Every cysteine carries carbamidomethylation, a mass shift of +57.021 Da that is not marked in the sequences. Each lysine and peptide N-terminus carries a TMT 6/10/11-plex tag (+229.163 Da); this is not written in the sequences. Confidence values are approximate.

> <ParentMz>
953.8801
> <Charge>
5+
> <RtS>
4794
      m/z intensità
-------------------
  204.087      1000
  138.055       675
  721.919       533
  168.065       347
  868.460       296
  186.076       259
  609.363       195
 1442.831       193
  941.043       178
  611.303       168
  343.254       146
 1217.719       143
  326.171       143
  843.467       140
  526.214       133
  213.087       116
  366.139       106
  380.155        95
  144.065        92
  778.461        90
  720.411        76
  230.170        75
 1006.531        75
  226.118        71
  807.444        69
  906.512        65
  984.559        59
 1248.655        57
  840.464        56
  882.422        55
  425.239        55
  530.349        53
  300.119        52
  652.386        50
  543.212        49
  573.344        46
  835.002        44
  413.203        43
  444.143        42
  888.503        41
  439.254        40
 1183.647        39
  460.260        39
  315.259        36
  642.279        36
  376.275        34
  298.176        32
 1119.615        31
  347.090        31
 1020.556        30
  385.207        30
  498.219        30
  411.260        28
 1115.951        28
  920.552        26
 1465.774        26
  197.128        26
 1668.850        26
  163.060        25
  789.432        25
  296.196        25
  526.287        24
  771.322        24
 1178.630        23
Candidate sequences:
- TELFSVN[Glycan:HexNAc3Hex5]GTSLSPDILPQPTVAYRPGK (high, 90%)
Modified residues: an N-glycan of composition HexNAc3Hex5 on N7; Explained intensity: 75%; Bond coverage: 16 of 26; Protein: Hemocyanin type 1 (A0A7R6RYX0)
Peak assignments: [(138.055, "HexNAc fragment oxonium"), (144.065, "HexNAc fragment oxonium"), (168.065, "HexNAc-2H2O oxonium"), (186.076, "HexNAc-H2O oxonium"), (204.087, "HexNAc oxonium"), (213.087, "PD internal"), (226.118, "PQ internal"), (230.170, "intact tag"), (298.176, "LSP internal"), (300.119, "SPD internal"), (326.171, "PDI internal"), (366.139, "HexHexNAc oxonium"), (376.275, "y1+"), (385.207, "SLSP internal"), (413.203, "LSPD internal"), (439.254, "PDIL internal"), (460.260, "b2+"), (530.349, "y3+"), (573.344, "b3+"), (609.363, "y9++"), (720.411, "b4+"), (721.919, "y11++"), (778.461, "y12++"), (789.432, "b5-H2O+"), (807.444, "b5+"), (835.002, "y13++"), (888.503, "b6-H2O+"), (906.512, "b6+"), (920.552, "y6+"), (941.043, "y15++"), (984.559, "y16++"), (1020.556, "b7+"), (1115.951, "Y0+++"), (1178.630, "b9+"), (1183.647, "Y1+++"), (1217.719, "y9+"), (1442.831, "y11+"), (1465.774, "b12+")]

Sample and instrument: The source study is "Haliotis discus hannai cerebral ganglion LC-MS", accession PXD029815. This one is from Haliotis discus hannai. Sample details: run type: fraction series; material: cerebral ganglion; time of day: 00:00 (group D) and 12:00 (group L) mixed in TMT set. Proteolysis was carried out with trypsin. Acquisition details: instrument LTQ FT, fragmentation HCD.